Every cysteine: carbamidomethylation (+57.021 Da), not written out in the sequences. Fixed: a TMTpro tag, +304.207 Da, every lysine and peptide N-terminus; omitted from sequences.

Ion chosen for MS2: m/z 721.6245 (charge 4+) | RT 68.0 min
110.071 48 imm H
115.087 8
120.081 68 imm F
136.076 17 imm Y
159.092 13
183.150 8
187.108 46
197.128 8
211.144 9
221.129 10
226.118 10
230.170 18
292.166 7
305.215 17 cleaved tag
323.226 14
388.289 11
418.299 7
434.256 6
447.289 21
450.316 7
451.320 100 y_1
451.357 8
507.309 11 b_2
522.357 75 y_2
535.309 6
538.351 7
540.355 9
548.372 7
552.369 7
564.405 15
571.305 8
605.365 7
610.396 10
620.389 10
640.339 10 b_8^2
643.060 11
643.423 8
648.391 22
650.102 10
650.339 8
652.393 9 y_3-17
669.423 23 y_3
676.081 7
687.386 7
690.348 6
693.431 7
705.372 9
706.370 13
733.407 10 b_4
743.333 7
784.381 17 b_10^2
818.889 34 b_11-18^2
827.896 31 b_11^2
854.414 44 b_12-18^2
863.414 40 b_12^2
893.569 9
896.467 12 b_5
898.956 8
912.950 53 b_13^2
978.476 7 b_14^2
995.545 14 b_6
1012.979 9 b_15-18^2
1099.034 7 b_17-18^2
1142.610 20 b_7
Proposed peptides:
* TTPEYVFHCQSAVMSATFAK (0.99)
Monoisotopic mass: 2882.4592 Da | Precursor mass error: +3.4 ppm | Cleavages seen: 14 of 19 | Source protein: Cytoplasmic dynein 1 intermediate chain 2 (DYNC1I2, Q13409) | Location: 323-342 | Order not fixed by the main ion series: T1-T2, P3-E4, C9-Q10, S15-T17

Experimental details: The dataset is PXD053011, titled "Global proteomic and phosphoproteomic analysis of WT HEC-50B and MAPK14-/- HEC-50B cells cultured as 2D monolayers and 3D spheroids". The sample is from Homo sapiens. The study asks how 3D spheroid culture, which mimics malignant peritoneal effusion, changes the proteome and phosphoproteome of high grade endometrial carcinoma cells, and whether the kinase MAPK14 (p38a) is needed for these changes. Wild type and MAPK14 knockout HEC-50B cells were grown as 2D monolayers or 3D spheroids for 12 days in biological triplicate, then TMTpro 16plex labelled and pooled. These runs are the phosphopeptide-enriched fractions of the pooled plex. Experimental condition: strain: HEC-50B; material: cells; time: 12 days culture; extract: phosphopeptides (Fe-NTA enrichment); mixed conditions: wild type and MAPK14 knockout, 2D monolayer and 3D spheroid; fraction: 3. The protease here was trypsin. Run on Orbitrap Exploris 480, fragmented with HCD.